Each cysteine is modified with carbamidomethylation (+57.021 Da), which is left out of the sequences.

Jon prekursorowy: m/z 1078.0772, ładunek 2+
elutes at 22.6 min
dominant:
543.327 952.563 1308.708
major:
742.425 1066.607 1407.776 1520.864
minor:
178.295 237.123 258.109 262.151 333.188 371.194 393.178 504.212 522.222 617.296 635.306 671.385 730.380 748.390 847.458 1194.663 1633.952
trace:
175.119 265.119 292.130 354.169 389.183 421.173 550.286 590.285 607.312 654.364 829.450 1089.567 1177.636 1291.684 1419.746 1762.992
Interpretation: TYQELLVNQNPIAQPLASR, 99%
Mods: none
Elemental formula: C95H155N27O30
Monoisotopic mass: 2154.1433 Da
Error: -1.6 ppm
Matched intensity: 95%
Protein match: H/ACA ribonucleoprotein complex subunit 2 (NHP2, Q9NX24)
Position in protein: 23-41
Taxon: Homo sapiens
Observed mass: 2154.140 Da
Order taken from the database: T1-Y2, P11-I12, P15-L16
Assignments: 175.119 [y1], 237.123 [a2], 258.109 [int(QE)], 262.151 [y2], 265.119 [b2], 292.130 [int(YQ)], 333.188 [y3], 371.194 [int(QEL)], 393.178 [b3], 421.173 [int(YQE)], 504.212 [b4-H2O], 522.222 [b4], 543.327 [y5], 607.312 [a5], 617.296 [b5-H2O], 635.306 [b5], 654.364 [y6-NH3], 671.385 [y6], 730.380 [b6-H2O], 742.425 [y7], 748.390 [b6], 829.450 [b7-H2O], 847.458 [b7], 952.563 [y9], 1066.607 [y10], 1089.567 [b9], 1177.636 [y11-NH3], 1194.663 [y11], 1291.684 [y12-NH3], 1308.708 [y12], 1407.776 [y13], 1520.864 [y14], 1633.952 [y15], 1762.992 [y16]

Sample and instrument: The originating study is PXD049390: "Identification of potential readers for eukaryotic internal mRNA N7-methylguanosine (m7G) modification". The sample analysed here came from Homo sapiens. Conditions of this sample: strain: HepG2; material: cell lysate; extract: biotinylated RNA probe streptavidin pull-down; fraction: gel band 08. Digestion enzyme: trypsin. What were the spectra measured on? Orbitrap Fusion Lumos.